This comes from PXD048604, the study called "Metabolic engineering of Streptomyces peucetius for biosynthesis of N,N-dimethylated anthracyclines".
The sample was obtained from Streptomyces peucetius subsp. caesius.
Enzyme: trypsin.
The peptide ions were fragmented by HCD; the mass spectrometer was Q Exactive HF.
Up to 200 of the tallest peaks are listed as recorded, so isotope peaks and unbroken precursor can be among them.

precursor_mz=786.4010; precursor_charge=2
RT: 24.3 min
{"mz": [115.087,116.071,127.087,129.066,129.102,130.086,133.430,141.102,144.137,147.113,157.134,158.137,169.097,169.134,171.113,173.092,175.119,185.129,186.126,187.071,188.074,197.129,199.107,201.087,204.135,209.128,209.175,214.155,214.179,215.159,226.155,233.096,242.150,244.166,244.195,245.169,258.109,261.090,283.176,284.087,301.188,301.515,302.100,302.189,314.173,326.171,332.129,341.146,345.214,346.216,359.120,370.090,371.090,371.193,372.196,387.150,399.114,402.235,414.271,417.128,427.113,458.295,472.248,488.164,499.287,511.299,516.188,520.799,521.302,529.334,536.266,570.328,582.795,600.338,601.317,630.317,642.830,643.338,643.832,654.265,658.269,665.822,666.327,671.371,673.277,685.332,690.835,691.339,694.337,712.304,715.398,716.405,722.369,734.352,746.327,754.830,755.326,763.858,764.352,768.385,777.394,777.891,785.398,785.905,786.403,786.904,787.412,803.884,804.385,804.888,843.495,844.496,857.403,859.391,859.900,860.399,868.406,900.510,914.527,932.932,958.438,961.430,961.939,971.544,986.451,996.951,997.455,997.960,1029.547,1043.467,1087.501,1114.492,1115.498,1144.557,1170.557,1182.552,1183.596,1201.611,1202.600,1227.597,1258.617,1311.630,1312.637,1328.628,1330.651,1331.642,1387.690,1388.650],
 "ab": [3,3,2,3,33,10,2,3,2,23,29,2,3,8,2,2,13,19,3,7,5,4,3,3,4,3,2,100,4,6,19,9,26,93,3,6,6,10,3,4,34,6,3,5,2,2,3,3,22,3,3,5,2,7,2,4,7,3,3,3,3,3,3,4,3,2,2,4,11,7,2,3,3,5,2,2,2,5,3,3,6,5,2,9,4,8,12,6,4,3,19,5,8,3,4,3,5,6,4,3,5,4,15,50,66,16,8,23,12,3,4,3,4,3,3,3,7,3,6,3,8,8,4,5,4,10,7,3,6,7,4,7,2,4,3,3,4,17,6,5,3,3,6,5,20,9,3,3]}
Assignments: 129.066 b1 | 129.102 y1-18 | 130.086 y1-17 | 147.113 y1 | 157.134 int(AI-28) | 158.137 int(AI-28) 13C | 171.113 int(TP-28) | 173.092 int(EA-28) | 185.129 int(AI) | 187.071 int(EG) | 199.107 int(TP) | 201.087 int(EA) | 214.155 a2 | 215.159 a2 13C | 226.155 y2-18 | 242.150 b2 | 244.166 y2 | 245.169 y2 13C | 258.109 int(GEA) | 284.087 int(EGD-18) | 302.100 int(EGD) | 314.173 int(EAI) | 345.214 y3 | 346.216 y3 13C | 359.120 int(GDDA) | 371.193 b3 | 372.196 b3 13C | 417.128 int(EGDD) | 458.295 y4 | 529.334 y5 | 658.269 b6 | 665.822 y13^2 | 666.327 y13^2 13C | 715.398 y7 | 716.405 y7 13C | 722.369 y14^2 | 777.394 parent-18^2 | 777.891 parent-18^2 13C | 786.403 parent^2 | 786.904 parent^2 13C | 787.412 parent^2 13C2 | 843.495 y8 | 844.496 y8 13C | 857.403 b8 | 914.527 y9 | 1029.547 y10 | 1043.467 b10 | 1114.492 b11 | 1115.498 b11 13C | 1183.596 y12-18 | 1201.611 y12 | 1227.597 b12 | 1312.637 y13-18 | 1328.628 b13 | 1330.651 y13
Best hit: [Carbamidomethyl]-ALEGDDAKGEAITPK
Chance of being right: 75%
Could also be: -
Precursor neutral mass: 1570.787 Da